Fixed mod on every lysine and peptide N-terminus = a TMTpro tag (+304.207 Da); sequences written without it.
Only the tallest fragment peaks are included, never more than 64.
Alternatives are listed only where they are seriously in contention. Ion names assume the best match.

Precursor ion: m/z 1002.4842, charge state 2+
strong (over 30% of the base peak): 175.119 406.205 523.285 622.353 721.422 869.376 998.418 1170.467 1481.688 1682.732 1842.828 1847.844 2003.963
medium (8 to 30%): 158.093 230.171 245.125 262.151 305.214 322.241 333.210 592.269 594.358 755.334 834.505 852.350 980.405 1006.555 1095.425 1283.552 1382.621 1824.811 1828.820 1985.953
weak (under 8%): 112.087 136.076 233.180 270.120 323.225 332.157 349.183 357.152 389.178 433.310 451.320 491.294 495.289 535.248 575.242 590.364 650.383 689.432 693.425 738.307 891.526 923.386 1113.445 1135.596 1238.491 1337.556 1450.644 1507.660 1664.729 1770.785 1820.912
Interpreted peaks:
| m/z | ion |
|---|---|
| 112.09 | immonium R-NH3 |
| 136.08 | immonium Y |
| 158.09 | y1-NH3 |
| 175.12 | y1 |
| 245.13 | y2-NH3 |
| 262.15 | y2 |
| 305.21 | tag ion |
| 332.16 | y3-NH3 |
| 349.18 | y3 |
| 389.18 | y4-NH3 |
| 406.21 | y4 |
| 495.29 | a1 |
| 523.29 | b1 |
| 535.25 | y5 |
| 575.24 | y6-NH3 |
| 592.27 | y6 |
| 594.36 | a2 |
| 622.35 | b2 |
| 693.43 | a3 |
| 721.42 | b3 |
| 738.31 | y7-NH3 |
| 755.33 | y7 |
| 834.51 | b4 |
| 852.35 | y8-NH3 |
| 869.38 | y8 |
| 891.53 | b5 |
| 980.41 | y9-H2O |
| 998.42 | y9 |
| 1006.56 | b6 |
| 1095.43 | y10-H2O |
| 1113.45 | y10 |
| 1135.60 | b7 |
| 1170.47 | y11 |
| 1283.55 | y12 |
| 1382.62 | y13 |
| 1481.69 | y14 |
| 2003.96 | p |
Peptide candidates:
* W(diox)VVIGDENYGEGSSR (fairly confident, 90%)
Chemical formula: C80[13C]7H131N21[15N]2O31 | Calculated mass: 2002.9557 Da | Share of listed intensity explained: 64% | Cleavages seen: 14 of 14 | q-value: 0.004 | Protein match: Aconitate hydratase, mitochondrial (ACO2, Q99798) | Residues: 657-671 | Protein's organism: Homo sapiens | Measured neutral mass: 2002.954 Da | Order not fixed by the main ion series: none

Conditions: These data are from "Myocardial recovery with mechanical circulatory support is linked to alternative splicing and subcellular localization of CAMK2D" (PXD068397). In terms of species, the sample is from Homo sapiens. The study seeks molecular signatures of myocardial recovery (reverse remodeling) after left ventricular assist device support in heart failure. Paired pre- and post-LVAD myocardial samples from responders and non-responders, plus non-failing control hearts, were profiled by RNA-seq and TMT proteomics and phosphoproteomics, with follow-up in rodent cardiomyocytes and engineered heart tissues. The digestion used trypsin. Instrument used: Q Exactive HF-X. Charge deconvolution was applied to those fragments whose charge was readable.